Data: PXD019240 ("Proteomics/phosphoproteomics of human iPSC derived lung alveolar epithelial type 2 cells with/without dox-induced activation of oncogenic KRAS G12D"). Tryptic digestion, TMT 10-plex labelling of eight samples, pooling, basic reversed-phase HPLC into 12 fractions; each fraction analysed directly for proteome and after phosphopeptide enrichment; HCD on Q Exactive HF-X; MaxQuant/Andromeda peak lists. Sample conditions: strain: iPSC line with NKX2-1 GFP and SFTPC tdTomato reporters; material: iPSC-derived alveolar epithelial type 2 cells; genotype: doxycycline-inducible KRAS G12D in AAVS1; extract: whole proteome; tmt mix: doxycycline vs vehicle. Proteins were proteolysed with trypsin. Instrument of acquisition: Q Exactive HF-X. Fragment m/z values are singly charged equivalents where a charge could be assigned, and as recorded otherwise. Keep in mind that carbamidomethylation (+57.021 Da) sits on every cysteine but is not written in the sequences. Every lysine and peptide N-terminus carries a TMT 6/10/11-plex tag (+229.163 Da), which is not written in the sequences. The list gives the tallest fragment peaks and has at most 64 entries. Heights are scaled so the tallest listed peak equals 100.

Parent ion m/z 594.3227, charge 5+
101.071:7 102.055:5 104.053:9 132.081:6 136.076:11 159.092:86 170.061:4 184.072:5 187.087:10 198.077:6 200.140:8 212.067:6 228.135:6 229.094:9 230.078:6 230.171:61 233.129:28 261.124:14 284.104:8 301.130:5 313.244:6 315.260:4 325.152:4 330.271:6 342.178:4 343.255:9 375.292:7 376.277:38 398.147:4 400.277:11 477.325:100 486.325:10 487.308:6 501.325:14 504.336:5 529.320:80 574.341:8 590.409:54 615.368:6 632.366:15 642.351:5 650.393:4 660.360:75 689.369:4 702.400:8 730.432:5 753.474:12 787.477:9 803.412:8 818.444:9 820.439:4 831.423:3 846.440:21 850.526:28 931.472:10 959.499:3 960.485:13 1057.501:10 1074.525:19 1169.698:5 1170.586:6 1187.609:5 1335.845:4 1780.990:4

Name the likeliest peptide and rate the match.
LGEMWNNLNDSEKQPYITK
Assignment confidence: 99%

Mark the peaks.
| m/z | ion |
|---|---|
| 101.07 | Imm-Q |
| 102.06 | Imm-E |
| 104.05 | Imm-M |
| 136.08 | Imm-Y |
| 159.09 | Imm-W |
| 200.14 | int(NL-CO) |
| 228.14 | int(NL) |
| 229.09 | int(NN) |
| 230.08 | int(ND) |
| 230.17 | whole tag |
| 233.13 | int(PY-CO) |
| 261.12 | int(PY) |
| 301.13 | int(WN) |
| 315.26 | a1 |
| 342.18 | int(NNL) |
| 343.26 | b1 |
| 376.28 | y1 |
| 400.28 | b2 |
| 477.33 | y2 |
| 486.33 | int(KQ) |
| 487.31 | int(EK) |
| 501.33 | a3 |
| 529.32 | b3 |
| 574.34 | int(SEK) |
| 590.41 | y3 |
| 615.37 | int(EKQ) |
| 632.37 | a4 |
| 642.35 | b4-H2O |
| 660.36 | b4 |
| 689.37 | int(DSEK) |
| 702.40 | int(SEKQ) |
| 753.47 | y4 |
| 818.44 | a5 |
| 846.44 | b5 |
| 850.53 | y5 |
| 960.49 | b6 |
| 1057.50 | b7-NH3 |
| 1074.53 | b7 |
| 1170.59 | b8-NH3 |
| 1187.61 | b8 |
| 1335.85 | y7 |
| 1780.99 | y11 |

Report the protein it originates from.
High mobility group protein B3 (HMGB3, O15347), residues 127 to 145.

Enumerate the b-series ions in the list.
b1, b2, b3, b4, b5, b6, b7 and b8.

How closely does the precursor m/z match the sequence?
Error -0.3 ppm vs. calculated m/z 594.3229.